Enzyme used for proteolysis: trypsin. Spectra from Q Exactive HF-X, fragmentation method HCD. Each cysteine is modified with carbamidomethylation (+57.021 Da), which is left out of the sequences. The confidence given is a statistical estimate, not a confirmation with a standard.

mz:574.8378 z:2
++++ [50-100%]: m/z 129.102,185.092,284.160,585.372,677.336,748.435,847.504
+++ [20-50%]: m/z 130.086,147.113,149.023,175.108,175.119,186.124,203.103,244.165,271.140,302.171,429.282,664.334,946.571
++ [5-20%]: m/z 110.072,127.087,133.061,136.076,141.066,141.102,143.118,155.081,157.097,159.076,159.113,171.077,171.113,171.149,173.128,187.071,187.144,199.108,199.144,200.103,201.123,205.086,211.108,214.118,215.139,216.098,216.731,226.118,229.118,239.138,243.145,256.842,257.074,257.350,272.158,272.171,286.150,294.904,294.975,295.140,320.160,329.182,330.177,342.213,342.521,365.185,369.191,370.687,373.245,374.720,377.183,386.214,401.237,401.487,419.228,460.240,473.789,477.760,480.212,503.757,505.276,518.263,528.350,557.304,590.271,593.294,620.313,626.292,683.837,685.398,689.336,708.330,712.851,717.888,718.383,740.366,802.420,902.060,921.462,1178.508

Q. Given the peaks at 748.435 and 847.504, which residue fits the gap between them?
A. The match is valine (V): gap 99.069, residue mass 99.068.

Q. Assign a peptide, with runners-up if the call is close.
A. TTVVYGVGKPK - 99%

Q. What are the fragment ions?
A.
m/z 748.44: y7
m/z 284.16: b3-H2O
m/z 847.50: y8
m/z 129.10: y1-H2O
m/z 185.09: b2-H2O
m/z 585.37: y6
m/z 302.17: b3
m/z 203.10: b2
m/z 186.12: internal GK
m/z 244.17: y2
m/z 946.57: y9
m/z 175.11: a2
m/z 147.11: y1
m/z 130.09: y1-NH3
m/z 429.28: y4
m/z 401.24: b4
m/z 199.14: internal VV
m/z 136.08: immonium Y
m/z 171.15: internal VV-CO
m/z 173.13: internal TV-CO
m/z 473.79: y9^2
m/z 320.16: internal VYG
m/z 374.72: y7^2
m/z 342.21: internal GVGK
m/z 157.10: internal GV
m/z 214.12: internal GVG
m/z 373.25: a4
m/z 201.12: internal TV
m/z 528.35: y5
m/z 419.23: internal VVYG
m/z 377.18: internal YGVG